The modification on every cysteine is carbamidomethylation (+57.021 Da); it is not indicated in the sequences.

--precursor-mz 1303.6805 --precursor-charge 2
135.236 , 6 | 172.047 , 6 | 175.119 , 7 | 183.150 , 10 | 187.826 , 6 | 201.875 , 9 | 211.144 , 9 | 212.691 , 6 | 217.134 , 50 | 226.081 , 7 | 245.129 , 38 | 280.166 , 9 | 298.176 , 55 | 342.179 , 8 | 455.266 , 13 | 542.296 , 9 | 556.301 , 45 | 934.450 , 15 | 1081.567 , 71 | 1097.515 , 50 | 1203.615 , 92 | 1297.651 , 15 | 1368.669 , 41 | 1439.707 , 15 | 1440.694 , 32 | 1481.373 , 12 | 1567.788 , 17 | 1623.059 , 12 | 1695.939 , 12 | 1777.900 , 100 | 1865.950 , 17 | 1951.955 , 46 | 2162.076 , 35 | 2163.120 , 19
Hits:
  SLPFPISSPLQAASIYGASYPFHR - 0.99
Mods: none | Precursor error: +5.2 ppm | Bonds covered: 12 of 23 | From protein: Homeobox protein MSX-2 (MSX2, P35548) | Position in protein: 221-244 | Protein's organism: Homo sapiens
Annotation:
ion	m/z
y16	1777.90
y22²⁺	1203.62
y20²⁺	1081.57
b3	298.18
internal-PF-CO	217.13
y9	1097.52
y18	1951.96
y4	556.30
y12	1368.67
internal-PF	245.13
y20	2162.08
y8	934.45
y13	1439.71
internal-LPFP	455.27
internal-LP-CO	183.15
b5	542.30
b3-H2O	280.17
internal-LP	211.14
internal-PFP	342.18
y1	175.12

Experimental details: Sample from Homo sapiens. Peptides were fragmented with HCD.